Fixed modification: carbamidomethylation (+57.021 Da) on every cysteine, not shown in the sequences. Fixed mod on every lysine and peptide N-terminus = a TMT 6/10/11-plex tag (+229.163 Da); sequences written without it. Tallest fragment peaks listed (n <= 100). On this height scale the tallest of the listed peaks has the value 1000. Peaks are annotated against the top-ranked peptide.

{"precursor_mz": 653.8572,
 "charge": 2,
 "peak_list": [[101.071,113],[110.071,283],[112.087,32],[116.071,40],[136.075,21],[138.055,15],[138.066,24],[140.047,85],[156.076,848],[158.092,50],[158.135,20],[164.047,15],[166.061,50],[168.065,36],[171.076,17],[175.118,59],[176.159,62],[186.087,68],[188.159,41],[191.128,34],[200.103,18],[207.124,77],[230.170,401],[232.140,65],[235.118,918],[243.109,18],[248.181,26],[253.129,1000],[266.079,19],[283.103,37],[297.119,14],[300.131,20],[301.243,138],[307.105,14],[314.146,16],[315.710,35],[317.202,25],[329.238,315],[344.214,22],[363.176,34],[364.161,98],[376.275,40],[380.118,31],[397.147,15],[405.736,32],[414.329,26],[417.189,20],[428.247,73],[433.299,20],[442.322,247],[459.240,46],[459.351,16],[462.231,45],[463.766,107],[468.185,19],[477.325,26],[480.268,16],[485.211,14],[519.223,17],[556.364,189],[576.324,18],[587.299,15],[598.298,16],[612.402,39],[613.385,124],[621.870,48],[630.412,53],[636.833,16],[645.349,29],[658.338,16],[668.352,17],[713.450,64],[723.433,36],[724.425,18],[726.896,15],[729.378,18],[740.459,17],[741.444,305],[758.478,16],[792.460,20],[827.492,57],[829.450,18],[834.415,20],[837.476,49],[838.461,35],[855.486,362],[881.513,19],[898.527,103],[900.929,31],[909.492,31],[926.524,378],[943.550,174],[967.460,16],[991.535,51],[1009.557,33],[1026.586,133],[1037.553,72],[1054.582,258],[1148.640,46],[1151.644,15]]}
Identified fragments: y2 253.129; y2-H2O 235.118; y1 156.076; intact tag 230.170; b7 926.524; b6 855.486; b1 329.238; b5 741.444; imm(H) 110.071; b8 1054.582; b2 442.322; b3 556.364; a1 301.243; a8 1026.586; b4 613.385; imm(Q) 101.071; a7 898.527; y3-NH3 364.161; b8-NH3 1037.553; int. GQ 186.087; a5 713.450; a6 827.492; int. GQ-CO 158.092; b6-H2O 837.476; b5-H2O 723.433; b6-NH3 838.461; y3-H2O 363.176; b7-NH3 909.492; a2 414.329; y1-H2O 138.066; int. NGQ 300.131; int. AQ 200.103; int. QN 243.109; int. QNA 314.146; b9 1151.644
Candidate peptides:
1) VINGQNAQPH (99%)
Mods: only the fixed ones; Theoretical neutral mass: 1305.6992 Da; Mass error: +0.5 ppm; Matched intensity: 76%; Bonds covered: 9 of 9; Organism: Nematostella vectensis; Residues whose order the peaks leave open: none

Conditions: Sample species: Nematostella vectensis. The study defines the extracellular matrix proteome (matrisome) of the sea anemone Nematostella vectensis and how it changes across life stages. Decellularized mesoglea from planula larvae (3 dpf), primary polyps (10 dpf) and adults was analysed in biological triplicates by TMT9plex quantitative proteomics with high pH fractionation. Sample conditions: material: decellularized mesoglea (extracellular matrix). Peptides were produced with trypsin as the protease. Spectra from Q Exactive.